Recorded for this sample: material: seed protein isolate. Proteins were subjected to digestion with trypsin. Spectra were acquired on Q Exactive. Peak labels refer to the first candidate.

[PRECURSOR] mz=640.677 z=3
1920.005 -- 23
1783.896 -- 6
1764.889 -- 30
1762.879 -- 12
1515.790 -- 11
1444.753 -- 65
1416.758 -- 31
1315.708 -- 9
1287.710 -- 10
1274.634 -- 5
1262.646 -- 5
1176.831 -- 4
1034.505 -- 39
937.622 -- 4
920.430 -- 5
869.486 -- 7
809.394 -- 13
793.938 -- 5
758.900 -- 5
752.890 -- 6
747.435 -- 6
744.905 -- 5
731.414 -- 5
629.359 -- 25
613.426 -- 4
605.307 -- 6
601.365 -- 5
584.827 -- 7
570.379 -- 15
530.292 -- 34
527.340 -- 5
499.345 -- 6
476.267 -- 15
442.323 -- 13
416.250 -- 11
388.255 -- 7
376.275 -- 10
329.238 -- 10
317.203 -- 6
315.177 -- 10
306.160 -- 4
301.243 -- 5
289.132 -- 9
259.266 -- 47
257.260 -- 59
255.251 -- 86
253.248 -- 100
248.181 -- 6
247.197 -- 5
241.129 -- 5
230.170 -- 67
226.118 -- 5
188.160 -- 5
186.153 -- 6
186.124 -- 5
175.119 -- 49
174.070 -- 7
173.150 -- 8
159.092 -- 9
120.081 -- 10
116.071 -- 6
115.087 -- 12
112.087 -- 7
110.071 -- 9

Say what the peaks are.
112.087  immonium R-NH3
120.081  immonium F
159.092  immonium W
175.119  y1+
230.170  intact tag
289.132  y2-NH3+
306.160  y2+
388.255  a1+
416.250  b1+
476.267  y4+
530.292  b2+
584.827  b8++
601.365  a3+
605.307  y5+
629.359  b3+
752.890  y13++
809.394  y7+
869.486  b5-NH3+
920.430  y8-NH3+
1034.505  y9+
1274.634  y11-NH3+
1287.710  a9+
1315.708  b9+
1416.758  a10+
1444.753  b10+
1515.790  b11+
1920.005  prec+

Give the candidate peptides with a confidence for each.
(tmt)-WNVTRPQGFEAVMR (high, 99%)

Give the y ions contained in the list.
y1, y2, y4, y5, y7, y9 and y13.

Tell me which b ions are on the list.
b1, b2, b3, b8, b9, b10 and b11.

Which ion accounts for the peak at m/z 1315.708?
m/z 1315.708 corresponds to b9+, i.e. the first 9 residues (WNVTRPQGF), charge 1+.

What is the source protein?
Protein transport protein Sec24-like At4g32640 (KIW84_066222, A0A9D4WF72, Pisum sativum), residues 731 to 744.